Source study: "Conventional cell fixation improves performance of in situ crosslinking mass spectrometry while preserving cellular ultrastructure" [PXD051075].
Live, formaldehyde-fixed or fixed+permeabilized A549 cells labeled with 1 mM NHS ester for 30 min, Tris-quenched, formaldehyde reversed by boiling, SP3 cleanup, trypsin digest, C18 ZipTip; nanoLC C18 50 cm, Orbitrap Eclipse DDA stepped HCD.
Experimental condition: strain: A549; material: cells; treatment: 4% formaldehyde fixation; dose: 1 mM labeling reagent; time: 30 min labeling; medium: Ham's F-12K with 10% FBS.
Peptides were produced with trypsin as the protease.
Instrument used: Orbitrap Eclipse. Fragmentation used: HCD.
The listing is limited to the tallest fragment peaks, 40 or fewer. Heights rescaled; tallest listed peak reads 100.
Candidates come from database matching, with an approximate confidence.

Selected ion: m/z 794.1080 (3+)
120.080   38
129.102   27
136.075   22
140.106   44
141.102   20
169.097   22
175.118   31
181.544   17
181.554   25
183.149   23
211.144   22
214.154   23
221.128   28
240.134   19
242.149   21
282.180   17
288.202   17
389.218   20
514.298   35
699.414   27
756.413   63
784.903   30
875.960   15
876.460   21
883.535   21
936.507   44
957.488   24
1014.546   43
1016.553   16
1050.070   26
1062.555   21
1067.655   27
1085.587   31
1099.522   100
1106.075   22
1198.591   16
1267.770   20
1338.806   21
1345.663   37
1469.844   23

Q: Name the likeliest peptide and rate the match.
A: LPAAGVGDMVMATVK[Propionyl]K[Propionyl]GKPELR, probable

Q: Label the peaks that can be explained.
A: y_1 at 175.118; a_2 at 183.149; b_2 at 211.144; int PAA at 240.134; b_3 at 282.180; y_2 at 288.202; y_4 at 514.298; y_6 at 699.414; y_21^3+ at 756.413; y_7 at 883.535; y_16^2+ at 936.507; y_18^2+ at 1014.546; y_19^2+ at 1050.070; y_8 at 1067.655; y_20^2+ at 1085.587; y_10 at 1267.770; y_11 at 1338.806; y_12 at 1469.844